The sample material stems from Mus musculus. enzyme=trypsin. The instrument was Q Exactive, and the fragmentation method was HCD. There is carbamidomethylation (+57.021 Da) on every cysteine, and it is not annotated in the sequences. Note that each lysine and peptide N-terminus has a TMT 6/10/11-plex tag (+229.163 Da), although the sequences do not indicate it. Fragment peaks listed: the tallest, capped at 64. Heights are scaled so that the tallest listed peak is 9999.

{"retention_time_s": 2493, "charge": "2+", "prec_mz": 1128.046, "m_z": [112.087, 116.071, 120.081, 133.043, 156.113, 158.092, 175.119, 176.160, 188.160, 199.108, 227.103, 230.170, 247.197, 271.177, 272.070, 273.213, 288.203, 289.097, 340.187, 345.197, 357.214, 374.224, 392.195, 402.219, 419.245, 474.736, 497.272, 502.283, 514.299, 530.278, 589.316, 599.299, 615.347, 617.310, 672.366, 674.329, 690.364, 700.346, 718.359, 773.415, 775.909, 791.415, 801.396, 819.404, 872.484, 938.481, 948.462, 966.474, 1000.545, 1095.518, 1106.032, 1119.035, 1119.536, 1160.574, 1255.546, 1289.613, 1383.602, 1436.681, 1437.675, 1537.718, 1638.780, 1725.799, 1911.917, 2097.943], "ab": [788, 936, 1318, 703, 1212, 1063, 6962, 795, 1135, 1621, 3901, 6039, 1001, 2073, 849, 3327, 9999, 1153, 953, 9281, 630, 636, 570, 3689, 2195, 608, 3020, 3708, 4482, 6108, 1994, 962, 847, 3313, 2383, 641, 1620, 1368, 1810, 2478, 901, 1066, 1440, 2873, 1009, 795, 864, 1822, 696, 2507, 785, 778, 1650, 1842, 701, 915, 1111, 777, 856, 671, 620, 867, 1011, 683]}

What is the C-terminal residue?
Arginine, i.e. R.

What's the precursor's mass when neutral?
M = (m/z − 1.00728) × 2 = 2254.077 Da.

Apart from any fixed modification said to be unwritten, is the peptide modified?
Yes. Present: deamidation on N1.

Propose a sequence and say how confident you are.
N[Deamidated]GQSTTFECQVTGTPEIR, secure, 99%

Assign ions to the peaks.
175.119: y1+, 288.203: y2+, 514.299: y4+, 615.347: y5+, 672.366: y6+, 773.415: y7+, 872.484: y8+, 1000.545: y9+, 1160.574: y10+, 1289.613: y11+, 1436.681: y12+, 1638.780: y14+, 1725.799: y15+, 345.197: b1+, 402.219: b2+, 530.278: b3+, 617.310: b4+, 718.359: b5+, 819.404: b6+, 966.474: b7+, 1095.518: b8+, 1255.546: b9+, 1383.602: b10+, 158.092: y1-NH3+, 271.177: y2-NH3+, 497.272: y4-NH3+, 599.299: b4-H2O+, 700.346: b5-H2O+, 801.396: b6-H2O+, 948.462: b7-H2O+, 374.224: a2+, 502.283: a3+, 589.316: a4+, 690.364: a5+, 791.415: a6+, 938.481: a7+, 1119.035: prec-H2O++, 1119.536: prec-NH3++, 199.108: internal TP, 227.103: internal PE, 289.097: internal CQ, 340.187: internal PEI, 112.087: immonium R-NH3, 120.081: immonium F, 133.043: immonium C(cam), 230.170: tag ion, 1437.675: y12+ isotope

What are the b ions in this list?
b1, b2, b3, b4, b5, b6, b7, b8, b9 and b10.

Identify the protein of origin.
Titin (Ttn, A2ASS6), residues 5763 to 5780.